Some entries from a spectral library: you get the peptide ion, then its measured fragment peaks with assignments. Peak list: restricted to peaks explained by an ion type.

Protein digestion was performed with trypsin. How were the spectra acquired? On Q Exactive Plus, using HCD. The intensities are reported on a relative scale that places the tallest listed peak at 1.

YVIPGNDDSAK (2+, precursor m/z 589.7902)
127.087  0.15 "int. PG-CO"
129.103  0.46 "y1-H2O"
130.087  0.12 "y1-NH3"
131.082  0.05 "int. SA-CO"
136.076  0.68 "immonium Y"
147.113  0.26 "y1"
155.082  0.08 "int. PG"
159.077  0.04 "int. SA"
185.165  0.13 "int. VI-CO"
201.123  0.07 "y2-NH3"
213.159  0.05 "int. VI"
235.144  1.00 "a2"
263.139  0.74 "b2"
269.124  0.08 "int. PGN"
305.183  0.07 "y3"
384.152  0.10 "int. PGND"
402.180  0.11 "y8^2+"
420.212  0.08 "y4"
499.180  0.13 "int. PGNDD"
649.277  0.05 "y6"
706.297  0.08 "y7"
785.342  0.05 "y8-H2O"
803.353  0.48 "y8"
916.436  0.04 "y9"
Assignment confidence: very strong

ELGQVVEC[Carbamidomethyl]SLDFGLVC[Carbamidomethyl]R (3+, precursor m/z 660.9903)
102.055  0.10 "a1"
120.081  1.00 "immonium F"
133.043  0.17 "immonium C(cam)"
143.118  0.05 "int. LG-CO"
158.093  0.06 "y1-NH3"
171.112  0.06 "int. LG"
173.128  0.09 "int. SL-CO"
175.119  0.24 "y1"
186.087  0.34 "int. GQ"
199.144  0.07 "int. VV"
201.123  0.13 "int. SL"
205.099  0.05 "int. FG"
215.139  0.23 "a2"
225.124  0.16 "b2-H2O"
229.118  0.15 "int. VE"
235.108  0.17 "int. DF-CO"
243.134  0.05 "b2"
248.070  0.06 "int. C[Carbamidomethyl]S"
260.106  0.04 "int. VC[Carbamidomethyl]"
263.101  0.05 "int. DF"
285.157  0.11 "int. GQV"
290.081  0.05 "int. EC[Carbamidomethyl]"
299.171  0.15 "int. LGQ"
316.150  0.04 "int. SLD"
318.124  0.25 "y2-NH3"
318.180  0.04 "int. FGL"
320.125  0.09 "int. DFG"
335.149  0.26 "y2"
389.149  0.08 "int. VEC[Carbamidomethyl]"
410.202  0.15 "b4-H2O"
417.193  0.06 "y3-NH3"
428.215  0.06 "b4"
433.210  0.04 "int. LDFG"
434.219  0.44 "y3"
509.272  0.22 "b5-H2O"
510.268  0.05 "b5-H2O isotope"
527.284  0.18 "b5"
547.302  0.19 "y4"
604.323  0.76 "y5"
608.340  0.09 "b6-H2O"
626.349  0.13 "b6"
751.395  0.60 "y6"
866.420  0.43 "y7"
1066.539  0.11 "y9"
Assignment confidence: very strong